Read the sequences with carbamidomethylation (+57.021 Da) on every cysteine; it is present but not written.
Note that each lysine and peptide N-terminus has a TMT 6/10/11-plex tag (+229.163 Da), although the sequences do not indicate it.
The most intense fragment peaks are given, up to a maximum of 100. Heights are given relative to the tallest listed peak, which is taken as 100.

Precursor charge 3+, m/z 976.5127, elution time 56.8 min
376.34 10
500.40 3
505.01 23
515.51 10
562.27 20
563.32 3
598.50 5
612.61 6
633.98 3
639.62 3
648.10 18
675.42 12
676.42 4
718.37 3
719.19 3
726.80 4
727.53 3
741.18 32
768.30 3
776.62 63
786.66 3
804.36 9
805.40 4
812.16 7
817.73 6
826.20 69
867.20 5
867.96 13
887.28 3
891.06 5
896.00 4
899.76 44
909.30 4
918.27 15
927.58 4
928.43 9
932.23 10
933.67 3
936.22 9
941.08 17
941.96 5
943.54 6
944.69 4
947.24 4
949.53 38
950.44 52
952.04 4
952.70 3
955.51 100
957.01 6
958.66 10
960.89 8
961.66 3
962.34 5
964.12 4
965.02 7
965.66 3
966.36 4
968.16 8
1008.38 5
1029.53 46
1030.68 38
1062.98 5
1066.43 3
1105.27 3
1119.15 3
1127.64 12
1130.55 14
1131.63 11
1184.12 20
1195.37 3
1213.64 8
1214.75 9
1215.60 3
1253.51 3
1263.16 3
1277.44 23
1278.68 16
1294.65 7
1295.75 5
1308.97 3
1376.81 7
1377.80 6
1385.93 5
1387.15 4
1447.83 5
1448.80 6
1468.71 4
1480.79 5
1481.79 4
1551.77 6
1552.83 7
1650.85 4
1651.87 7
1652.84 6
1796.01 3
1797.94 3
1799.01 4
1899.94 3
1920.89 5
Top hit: NRPPGAADNTAWAVM[Oxidation]TPQELWK
Probability correct: 0.99
Also possible: -
Mods: oxidation on M15
Elemental formula: C125[13C]8H205N33[15N]2O37S
Calculated monoisotopic mass: 2926.5165 Da
Share of listed intensity explained: 53%
Bond coverage: 11 of 21
Protein's organism: Mus musculus
Precursor neutral mass: 2926.516 Da
Stretches of unproven order: N1-R2, P3-D8, N9-A11, P17-Q18, W21-K22
Marked peaks: {"y(2)": 562.27, "y(3)": 675.42, "y(4)": 804.36, "y(6)": 1029.53, "y(6)++": 515.51, "y(7)": 1130.55, "y(9)": 1376.81, "y(10)": 1447.83, "y(14)++": 960.89, "y(20)++": 1214.75, "b(2)": 500.40, "b(8)++": 505.01, "b(11)": 1294.65, "b(11)++": 648.10, "b(12)": 1480.79, "b(12)++": 741.18, "b(13)": 1551.77, "b(13)++": 776.62, "b(14)": 1650.85, "b(14)++": 826.20, "b(15)": 1797.94, "b(15)++": 899.76, "b(16)++": 950.44, "b(16)-H2O++": 941.08, "b(5)++ or y(1)": 376.34, "y(2) isotope": 563.32, "y(6) isotope": 1030.68, "y(7) isotope": 1131.63, "b(11) isotope": 1295.75, "y(9) isotope": 1377.80, "b(12) isotope": 1481.79, "b(13) isotope": 1552.83, "b(15) isotope": 1799.01}

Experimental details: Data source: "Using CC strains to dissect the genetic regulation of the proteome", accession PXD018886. Sample species: Mus musculus. Experimental condition: material: liver; strain: Collaborative Cross inbred strains (mixed); mixed: 10 Collaborative Cross mice of both sexes plus pooled reference channel. The digest was prepared with trypsin. Mass spectrometer Orbitrap Fusion Lumos, fragmentation CID. The fragment scans are low resolution (about ±0.5 m/z).